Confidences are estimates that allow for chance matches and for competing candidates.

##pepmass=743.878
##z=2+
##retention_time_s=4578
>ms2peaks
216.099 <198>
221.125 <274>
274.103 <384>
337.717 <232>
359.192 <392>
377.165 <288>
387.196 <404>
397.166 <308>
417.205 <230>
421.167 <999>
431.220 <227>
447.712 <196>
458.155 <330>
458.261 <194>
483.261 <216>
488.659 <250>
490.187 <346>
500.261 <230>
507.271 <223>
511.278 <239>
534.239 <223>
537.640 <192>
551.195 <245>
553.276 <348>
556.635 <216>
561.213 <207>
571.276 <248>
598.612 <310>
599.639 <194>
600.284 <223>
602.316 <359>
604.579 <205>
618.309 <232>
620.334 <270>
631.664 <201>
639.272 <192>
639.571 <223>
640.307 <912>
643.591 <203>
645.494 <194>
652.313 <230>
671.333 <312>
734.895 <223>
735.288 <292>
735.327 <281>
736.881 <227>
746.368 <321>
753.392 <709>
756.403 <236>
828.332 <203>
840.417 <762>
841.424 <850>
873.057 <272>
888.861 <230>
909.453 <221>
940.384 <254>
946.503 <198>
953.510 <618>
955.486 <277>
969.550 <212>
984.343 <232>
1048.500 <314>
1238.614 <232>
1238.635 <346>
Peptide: FTGDLLSLSQMFK
Reliability: 99%
Lower-ranked matches: none in contention
Elemental formula: C68H107N15O20S; Monoisotopic mass: 1485.7538 Da; Share of listed intensity explained: 27%; Cleavages seen: 7 of 12; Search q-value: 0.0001; Residues whose order the peaks leave open: F1-T2, G3-D4, Q10-K13
Annotated peaks: {"421.167": "b4", "640.307": "y5", "840.417": "y7", "753.392": "y6", "953.510": "y8", "274.103": "int(TGD)", "553.276": "y4", "1238.635": "y11", "221.125": "a2"}

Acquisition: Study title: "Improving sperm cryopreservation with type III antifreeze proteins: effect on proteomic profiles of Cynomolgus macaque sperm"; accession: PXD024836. Conditions of this sample: organism: Macaca fascicularis; material: sperm. Protease: trypsin. Mass spectrometer used: timsTOF Pro.